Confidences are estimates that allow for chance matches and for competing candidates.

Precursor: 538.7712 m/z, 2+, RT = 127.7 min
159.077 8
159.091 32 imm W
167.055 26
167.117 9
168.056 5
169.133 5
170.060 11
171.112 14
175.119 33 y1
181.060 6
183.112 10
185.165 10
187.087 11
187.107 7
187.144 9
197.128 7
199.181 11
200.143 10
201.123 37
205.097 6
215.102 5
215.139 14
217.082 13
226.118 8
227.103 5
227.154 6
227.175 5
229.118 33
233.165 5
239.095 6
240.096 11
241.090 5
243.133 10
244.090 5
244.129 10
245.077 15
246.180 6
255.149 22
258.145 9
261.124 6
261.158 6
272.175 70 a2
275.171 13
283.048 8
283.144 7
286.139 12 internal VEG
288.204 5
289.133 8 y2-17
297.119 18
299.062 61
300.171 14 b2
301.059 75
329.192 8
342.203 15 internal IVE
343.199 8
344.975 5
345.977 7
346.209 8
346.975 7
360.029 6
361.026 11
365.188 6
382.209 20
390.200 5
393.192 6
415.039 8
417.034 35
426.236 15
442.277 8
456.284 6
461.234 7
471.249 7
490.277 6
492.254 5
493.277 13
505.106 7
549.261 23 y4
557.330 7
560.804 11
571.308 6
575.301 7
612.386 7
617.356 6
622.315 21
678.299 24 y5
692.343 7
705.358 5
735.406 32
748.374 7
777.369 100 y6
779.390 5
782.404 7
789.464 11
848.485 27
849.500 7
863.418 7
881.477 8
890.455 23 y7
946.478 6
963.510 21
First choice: WIVEGWMR (99%)
Calculated mass: 1075.5273 Da
Precursor mass error: +0.5 ppm
Matched intensity: 26%
Backbone bonds with an ion: 5 of 7
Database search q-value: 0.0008
Species: Aquifex aeolicus
Measured neutral mass: 1075.528 Da

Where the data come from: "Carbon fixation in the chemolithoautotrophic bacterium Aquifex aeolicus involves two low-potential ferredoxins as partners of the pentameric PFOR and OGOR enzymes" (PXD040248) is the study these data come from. The sample was obtained from Aquifex aeolicus. Sample details: strain: VF5; material: cells; medium: SME mineral medium with thiosulfate under H2/CO2; time: late exponential phase; extract: total protein extract (5% SDS), S-Trap digestion. The proteins underwent trypsin digestion. Recorded with HCD fragmentation (instrument: Q Exactive).